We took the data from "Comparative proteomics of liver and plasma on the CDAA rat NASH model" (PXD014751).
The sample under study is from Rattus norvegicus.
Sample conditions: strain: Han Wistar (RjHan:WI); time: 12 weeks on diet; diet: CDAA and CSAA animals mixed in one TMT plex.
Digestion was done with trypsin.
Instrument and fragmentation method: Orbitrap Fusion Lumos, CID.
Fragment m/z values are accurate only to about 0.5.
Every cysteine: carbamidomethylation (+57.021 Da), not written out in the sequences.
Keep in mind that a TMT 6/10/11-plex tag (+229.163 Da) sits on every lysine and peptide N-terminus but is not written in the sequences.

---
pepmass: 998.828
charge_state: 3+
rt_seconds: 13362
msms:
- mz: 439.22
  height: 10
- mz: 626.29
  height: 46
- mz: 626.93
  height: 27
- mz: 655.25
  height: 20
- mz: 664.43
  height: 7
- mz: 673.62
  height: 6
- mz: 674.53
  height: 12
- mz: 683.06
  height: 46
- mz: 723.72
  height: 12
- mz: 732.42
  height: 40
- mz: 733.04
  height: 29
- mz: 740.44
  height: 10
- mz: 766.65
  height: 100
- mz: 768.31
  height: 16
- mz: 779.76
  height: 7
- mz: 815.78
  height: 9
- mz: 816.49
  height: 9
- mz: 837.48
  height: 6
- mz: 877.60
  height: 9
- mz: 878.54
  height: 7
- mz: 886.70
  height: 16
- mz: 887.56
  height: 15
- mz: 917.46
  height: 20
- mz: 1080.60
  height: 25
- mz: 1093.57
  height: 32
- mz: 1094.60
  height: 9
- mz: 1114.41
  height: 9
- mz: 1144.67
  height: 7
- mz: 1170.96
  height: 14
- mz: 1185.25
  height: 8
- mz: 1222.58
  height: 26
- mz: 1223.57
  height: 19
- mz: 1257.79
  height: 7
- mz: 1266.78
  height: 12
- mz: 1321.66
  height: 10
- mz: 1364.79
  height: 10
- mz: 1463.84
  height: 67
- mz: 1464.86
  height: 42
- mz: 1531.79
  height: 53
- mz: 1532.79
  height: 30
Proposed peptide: YASICQQNGLVPIVEPEVLPDGDHD
Chance of being right: 0.90
Molecular formula: C128[13C]4H205N32[15N]O44S
Bond coverage: 10 of 24
Neutral mass: 2993.462 Da
Cleavage: one end was not made by the enzyme
Residues whose order the peaks leave open: Y1-I4, C5-Q7, N8-G9, P12-I13, P16-V18, P20-D25
Matched peaks: 655.25 is y6, 768.31 is y7, 1093.57 is y10, 1222.58 is y11, 1321.66 is y12, 1531.79 is y14, 766.65 is y14^2, 815.78 is y15^2, 664.43 is b4, 1080.60 is b7, 626.29 is b9^2, 1364.79 is b10, 683.06 is b10^2, 1463.84 is b11, 732.42 is b11^2, 837.48 is b13^2, 1114.41 is b18^2, 1170.96 is b19^2, 1094.60 is y10+i, 1223.57 is y11+i, 1464.86 is b11+i, 1532.79 is y14+i